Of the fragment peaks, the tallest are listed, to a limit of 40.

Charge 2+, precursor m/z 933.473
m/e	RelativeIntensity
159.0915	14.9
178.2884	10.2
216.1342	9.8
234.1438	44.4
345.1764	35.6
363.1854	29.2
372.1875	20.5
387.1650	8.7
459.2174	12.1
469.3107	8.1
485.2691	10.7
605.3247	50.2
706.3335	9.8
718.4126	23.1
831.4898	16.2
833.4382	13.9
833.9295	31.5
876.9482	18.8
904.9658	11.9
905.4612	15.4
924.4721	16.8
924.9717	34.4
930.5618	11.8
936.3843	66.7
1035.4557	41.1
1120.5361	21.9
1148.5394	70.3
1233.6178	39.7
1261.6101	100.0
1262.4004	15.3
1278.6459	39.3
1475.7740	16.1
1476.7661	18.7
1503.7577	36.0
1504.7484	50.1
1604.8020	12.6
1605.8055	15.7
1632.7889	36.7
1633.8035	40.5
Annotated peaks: y2 +SK at 234.1438, y3 +E at 363.1854, y4 +K[GG] at 605.3247, y5 +L at 718.4126, y6 +L at 831.4898, y7 +V at 930.5618, y12^2 at 833.4382, b3 +AEW at 387.1650, b5 +YR at 706.3335, b7 +DD at 936.3843, b8 +V at 1035.4557, b9 +L at 1148.5394, b10 +L at 1261.6101, b11 +K[GG] at 1503.7577, b12 +E at 1632.7889, y2-H2O at 216.1342, y3-H2O at 345.1764, a9 at 1120.5361, a10 at 1233.6178, a12 at 1604.8020, parent-H2O^2 at 924.4721, parent-NH3^2 at 924.9717, K[GG]E internal at 372.1875, K[GG]ES internal at 459.2174, LLK[GG] internal at 469.3107, LK[GG]E internal at 485.2691, imm W at 159.0915, b11 iso1 at 1504.7484, a12 iso1 at 1605.8055, b12 iso1 at 1633.8035
Sequence: AEWYRDDVLLK[GG]ESK - high, 99%
Mods: a diglycine remnant of ubiquitin on K11
Intensity explained: 84%
Cleavages seen: 9 of 13
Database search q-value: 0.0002
Source protein: Myomesin 2 (Myom2, Q14BI5)
Protein positions: 314-327
Organism: Mus musculus
Order taken from the database: A1-E2, Y4-R5, S13-K14

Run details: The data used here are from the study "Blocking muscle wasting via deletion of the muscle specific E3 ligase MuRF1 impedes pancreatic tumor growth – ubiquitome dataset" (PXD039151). Species: Mus musculus. The study asks whether the muscle-specific E3 ubiquitin ligase MuRF1 is required for muscle wasting caused by pancreatic cancer. Wild-type and MuRF1 knockout mice received orthotopic KPC pancreatic tumor cells or saline (sham), and tibialis anterior muscles were collected over tumor progression. This dataset covers the ubiquitinome, measured on pooled muscle samples per group. Recorded for this sample: material: tibialis anterior muscle (pooled); extract: diGly (K-ε-GG) ubiquitin remnant peptide enrichment. The digest was prepared with trypsin. Spectra were acquired by HCD fragmentation; the instrument was Orbitrap Fusion Lumos.